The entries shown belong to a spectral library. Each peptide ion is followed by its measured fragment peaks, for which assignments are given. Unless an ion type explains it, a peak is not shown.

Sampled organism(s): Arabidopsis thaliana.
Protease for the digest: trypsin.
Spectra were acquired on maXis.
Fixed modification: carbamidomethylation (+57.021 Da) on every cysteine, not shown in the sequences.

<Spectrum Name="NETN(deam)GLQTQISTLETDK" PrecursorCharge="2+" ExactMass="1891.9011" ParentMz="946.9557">
<MZ>244.091 345.140 363.187 492.230 630.271 706.358 758.335 775.386 793.391 816.405 825.413 906.476 938.441 1135.587 1263.641 1433.744 1548.772 1649.818</MZ>
<intensity>3447 3253 6123 3782 4353 2066 3889 2403 9834 2863 10000 5185 6664 7528 5924 5522 6391 2696</intensity>
<ion>"b2" "b3" "y3" "y4" "b6" "y6" "b7" "y7-18" "y7" "y15-18^2+" "y15^2+" "y8" "parent-17^2+" "y10" "y11" "y13" "y14" "y15"</ion>
</Spectrum>
Est. probability: 99%